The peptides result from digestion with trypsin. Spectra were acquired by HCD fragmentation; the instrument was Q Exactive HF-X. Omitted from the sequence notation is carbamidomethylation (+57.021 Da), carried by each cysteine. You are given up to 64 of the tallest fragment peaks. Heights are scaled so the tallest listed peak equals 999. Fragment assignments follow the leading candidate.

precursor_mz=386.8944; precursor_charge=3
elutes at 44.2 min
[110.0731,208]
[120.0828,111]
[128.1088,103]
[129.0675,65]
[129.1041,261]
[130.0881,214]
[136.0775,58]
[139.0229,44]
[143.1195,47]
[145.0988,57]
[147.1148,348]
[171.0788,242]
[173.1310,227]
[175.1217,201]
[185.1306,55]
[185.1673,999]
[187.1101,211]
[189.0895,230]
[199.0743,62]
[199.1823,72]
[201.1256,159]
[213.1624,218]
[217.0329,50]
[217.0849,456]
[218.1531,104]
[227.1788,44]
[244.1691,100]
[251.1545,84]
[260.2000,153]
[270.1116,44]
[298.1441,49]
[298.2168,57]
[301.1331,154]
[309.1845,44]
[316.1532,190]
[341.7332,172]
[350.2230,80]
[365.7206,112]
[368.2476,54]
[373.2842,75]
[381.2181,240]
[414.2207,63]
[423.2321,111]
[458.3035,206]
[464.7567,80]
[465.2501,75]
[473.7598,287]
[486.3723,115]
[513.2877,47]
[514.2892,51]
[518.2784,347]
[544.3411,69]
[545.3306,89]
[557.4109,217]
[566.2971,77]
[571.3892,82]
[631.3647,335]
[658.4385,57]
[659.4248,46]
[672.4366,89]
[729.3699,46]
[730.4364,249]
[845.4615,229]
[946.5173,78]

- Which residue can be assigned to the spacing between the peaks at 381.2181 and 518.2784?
  The step is 137.0603; histidine (H) has residue mass 137.0589 and matches it.

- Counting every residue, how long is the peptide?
  It has 10 residues.

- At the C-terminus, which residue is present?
  Lysine, i.e. K.

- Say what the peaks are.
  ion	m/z
y1	147.1148
y2	218.1531
y3	381.2181
y4	518.2784
y5	631.3647
y6	730.4364
y6++	365.7206
y7	845.4615
y7++	423.2321
y8	946.5173
y8++	473.7598
b2	213.1624
y1-H2O	129.1041
y1-NH3	130.0881
y2-NH3	201.1256
y8-H2O++	464.7567
y8-NH3++	465.2501
y9-H2O++	514.2892
a2	185.1673
TD-CO internal	189.0895
TD-H2O internal	199.0743
TD internal	217.0849
LH internal	251.1545
VTD-H2O internal	298.1441
HY internal	301.1331
VTD internal	316.1532
VLH internal	350.2230
LHY internal	414.2207
VLHY internal	513.2877
immonium H	110.0731
immonium Y	136.0775

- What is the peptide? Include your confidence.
  LVTDVLHYAK
Confidence: confident, 99%

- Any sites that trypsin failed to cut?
  No.

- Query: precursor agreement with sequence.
  The calculated m/z comes out at 386.8888, for an error of +14.6 ppm.

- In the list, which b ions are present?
  b2.

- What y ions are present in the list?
  y1, y2, y3, y4, y5, y6, y7 and y8.